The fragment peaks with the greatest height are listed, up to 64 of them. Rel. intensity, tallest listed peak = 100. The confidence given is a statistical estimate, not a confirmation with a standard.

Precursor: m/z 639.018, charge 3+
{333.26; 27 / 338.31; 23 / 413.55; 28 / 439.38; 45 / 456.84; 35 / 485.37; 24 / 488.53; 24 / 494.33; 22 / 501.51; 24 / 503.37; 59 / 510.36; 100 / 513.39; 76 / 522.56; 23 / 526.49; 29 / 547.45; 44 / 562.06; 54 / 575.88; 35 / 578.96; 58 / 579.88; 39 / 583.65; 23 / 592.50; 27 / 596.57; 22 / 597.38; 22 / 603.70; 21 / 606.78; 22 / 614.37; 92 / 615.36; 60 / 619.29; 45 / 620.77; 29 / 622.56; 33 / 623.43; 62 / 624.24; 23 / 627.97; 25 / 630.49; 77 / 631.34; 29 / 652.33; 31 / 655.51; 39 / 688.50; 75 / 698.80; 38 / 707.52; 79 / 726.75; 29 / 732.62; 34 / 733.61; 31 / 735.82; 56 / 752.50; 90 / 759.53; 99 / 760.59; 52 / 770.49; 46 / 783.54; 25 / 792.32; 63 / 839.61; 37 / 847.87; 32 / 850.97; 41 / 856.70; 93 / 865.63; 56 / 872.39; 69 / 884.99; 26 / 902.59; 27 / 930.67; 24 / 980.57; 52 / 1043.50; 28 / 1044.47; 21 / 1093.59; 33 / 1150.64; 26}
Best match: KTEEEVITILANAGIEGK (confidence 99%)
Modifications: none | Elemental formula: C83H143N21O30 | Bonds covered: 8 of 17 | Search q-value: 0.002 | Stretches of unproven order: K1-T8, N12-A13, G17-K18
What each peak is:
y(3)	333.26
y(5)	503.37
y(7)	688.50
y(8)	759.53
y(9)	872.39
b(8)	930.67
b(9)	1043.50
b(9)^2	522.56
b(10)^2	578.96
b(11)^2	614.37
b(14)^2	735.82
b(15)^2	792.32
b(16)^2	856.70
y(5)-18	485.37
b(14)-18^2	726.75
a(8)	902.59
b(17)^2 or y(17)-18^2	884.99
y(8) 13C	760.59
b(9) 13C	1044.47

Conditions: The study's record names Bathymodiolus thermophilus and Bathymodiolus azoricus. The sample: material: gill tissue. The proteins underwent trypsin digestion. Fragments were measured at unit resolution, so match them within 0.5 m/z.